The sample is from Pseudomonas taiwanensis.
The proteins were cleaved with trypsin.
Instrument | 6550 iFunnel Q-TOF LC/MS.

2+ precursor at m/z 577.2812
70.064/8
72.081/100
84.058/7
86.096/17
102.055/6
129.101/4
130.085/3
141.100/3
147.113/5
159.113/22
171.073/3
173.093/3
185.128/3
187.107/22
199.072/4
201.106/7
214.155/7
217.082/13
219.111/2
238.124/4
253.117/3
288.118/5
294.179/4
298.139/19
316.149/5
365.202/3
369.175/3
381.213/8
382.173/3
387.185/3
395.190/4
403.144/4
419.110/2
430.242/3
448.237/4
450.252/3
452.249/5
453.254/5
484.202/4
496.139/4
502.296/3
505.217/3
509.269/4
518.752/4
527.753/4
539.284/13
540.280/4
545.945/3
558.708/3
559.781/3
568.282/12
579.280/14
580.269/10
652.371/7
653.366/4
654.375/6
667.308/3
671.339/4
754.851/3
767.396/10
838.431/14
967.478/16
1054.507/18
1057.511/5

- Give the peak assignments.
  y1	147.113
y2	294.179
y3	381.213
y4	452.249
y5	539.284
y6	652.371
y7	767.396
y8	838.431
y9	967.478
y10	1054.507
y10++	527.753
b2	187.107
b3	316.149
b4	387.185
y1-H2O	129.101
y1-NH3	130.085
y10-H2O++	518.752
b3-H2O	298.139
b4-H2O	369.175
b5-H2O	484.202
a2	159.113
precursor-H2O++	568.282
int SE-H2O	199.072
int SE	217.082
int SEA	288.118
int SEAD	403.144
immonium V	72.081
immonium L/I	86.096
immonium E	102.055

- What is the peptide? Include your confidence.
  #1 VSEADLSASFK	90%

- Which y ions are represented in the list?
  y1, y2, y3, y4, y5, y6, y7, y8, y9 and y10.

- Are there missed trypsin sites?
  No missed sites.

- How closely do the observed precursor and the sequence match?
  Since the calculated m/z is 577.2904, the error works out to -16.0 ppm.